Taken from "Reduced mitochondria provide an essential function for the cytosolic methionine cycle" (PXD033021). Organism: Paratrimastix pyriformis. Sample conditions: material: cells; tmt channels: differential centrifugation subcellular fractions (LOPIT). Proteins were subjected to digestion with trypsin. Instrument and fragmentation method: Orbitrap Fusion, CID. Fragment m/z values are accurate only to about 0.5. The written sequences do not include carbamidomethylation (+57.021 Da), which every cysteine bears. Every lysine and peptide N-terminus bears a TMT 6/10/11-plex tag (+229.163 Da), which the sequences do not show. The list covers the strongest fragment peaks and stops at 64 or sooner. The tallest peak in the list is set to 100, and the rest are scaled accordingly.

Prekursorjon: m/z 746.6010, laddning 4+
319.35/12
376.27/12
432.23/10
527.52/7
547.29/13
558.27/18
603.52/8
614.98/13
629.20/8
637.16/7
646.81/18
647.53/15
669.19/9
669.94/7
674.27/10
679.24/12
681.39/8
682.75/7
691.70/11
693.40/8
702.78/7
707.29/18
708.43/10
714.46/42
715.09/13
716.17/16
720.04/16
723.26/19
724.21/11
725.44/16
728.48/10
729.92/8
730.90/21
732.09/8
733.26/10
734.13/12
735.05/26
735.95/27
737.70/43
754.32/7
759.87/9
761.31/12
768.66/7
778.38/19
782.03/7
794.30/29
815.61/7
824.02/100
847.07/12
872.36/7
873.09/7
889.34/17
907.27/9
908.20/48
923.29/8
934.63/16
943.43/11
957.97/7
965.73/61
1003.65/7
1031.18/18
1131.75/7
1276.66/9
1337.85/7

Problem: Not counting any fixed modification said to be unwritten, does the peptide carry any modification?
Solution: Yes. Modification entry: oxidation on M17.

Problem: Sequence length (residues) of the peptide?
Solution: The peptide has 25 residues.

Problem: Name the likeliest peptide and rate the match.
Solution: VPGPVVECDVDHIPADM[Oxidation]EACDIGSR (0.99)

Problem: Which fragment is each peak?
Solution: {"y3": 319.35, "y4": 432.23, "y5": 547.29, "y6": 707.29, "y7": 778.38, "y8": 907.27, "y12²⁺": 669.19, "y14²⁺": 794.30, "b5": 679.24, "b13²⁺": 824.02, "b14²⁺": 872.36, "b15²⁺": 908.20, "b16²⁺": 965.73, "b21²⁺": 1276.66, "y7-NH3": 761.31, "y6 M+1": 708.43}

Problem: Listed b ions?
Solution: b5, b13, b14, b15, b16 and b21.

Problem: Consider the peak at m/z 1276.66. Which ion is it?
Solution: The ion observed at m/z 1276.66 is b21²⁺. It represents the first 21 residues (VPGPVVECDVDHIPADMEACD), charge 2+.

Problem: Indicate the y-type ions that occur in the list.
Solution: y3, y4, y5, y6, y7, y8, y12 and y14.

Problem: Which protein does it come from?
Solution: Phosphoglycerate kinase (PGK, A0SNX2), residues 278 to 302.